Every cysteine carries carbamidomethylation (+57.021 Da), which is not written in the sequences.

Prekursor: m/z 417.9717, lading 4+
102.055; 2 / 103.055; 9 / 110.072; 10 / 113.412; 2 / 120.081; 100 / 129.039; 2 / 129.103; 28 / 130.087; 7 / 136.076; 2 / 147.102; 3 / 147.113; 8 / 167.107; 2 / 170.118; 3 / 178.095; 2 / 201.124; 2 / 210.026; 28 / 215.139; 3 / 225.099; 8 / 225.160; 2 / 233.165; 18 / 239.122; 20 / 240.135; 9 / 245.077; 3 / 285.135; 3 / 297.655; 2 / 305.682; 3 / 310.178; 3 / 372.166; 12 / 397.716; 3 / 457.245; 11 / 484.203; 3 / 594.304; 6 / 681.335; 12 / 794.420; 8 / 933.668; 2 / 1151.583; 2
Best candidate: FIEKEDLLSHFYK
Confidence: very strong, 99%
Elemental formula: C80H117N17O22
Theoretical neutral mass: 1667.8559 Da
Precursor mass error: +1.1 ppm
Matched intensity: 73%
Backbone bonds with an ion: 7 of 12
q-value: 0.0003
Neutral mass: 1667.858 Da
Residues whose order the peaks leave open: F1-K4, E5-L7
Labelled peaks:
102.055; 2 (Imm-E) / 103.055; 9 (n/a) / 110.072; 10 (Imm-H) / 113.412; 2 (n/a) / 120.081; 100 (Imm-F) / 129.039; 2 (n/a) / 129.103; 28 (y1-H2O) / 130.087; 7 (y1-NH3) / 136.076; 2 (Imm-Y) / 147.102; 3 (n/a) / 147.113; 8 (y1) / 167.107; 2 (n/a) / 170.118; 3 (n/a) / 178.095; 2 (n/a) / 201.124; 2 (int(LS)) / 210.026; 28 (n/a) / 215.139; 3 (n/a) / 225.099; 8 (int(SH)) / 225.160; 2 (n/a) / 233.165; 18 (a2) / 239.122; 20 (n/a) / 240.135; 9 (n/a) / 245.077; 3 (int(ED)) / 285.135; 3 (int(HF)) / 297.655; 2 (y4^2) / 305.682; 3 (n/a) / 310.178; 3 (y2) / 372.166; 12 (int(SHF)) / 397.716; 3 (y6^2) / 457.245; 11 (y3) / 484.203; 3 (n/a) / 594.304; 6 (y4) / 681.335; 12 (y5) / 794.420; 8 (y6) / 933.668; 2 (n/a) / 1151.583; 2 (y9)

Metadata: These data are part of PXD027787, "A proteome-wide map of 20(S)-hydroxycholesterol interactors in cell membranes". Species: Mus musculus. Sample details: strain: NIH3T3; material: cell lysate; extract: biotinylated 20(S)-hydroxycholesterol probe pulldown. Digested with trypsin. Peptides were fragmented with HCD.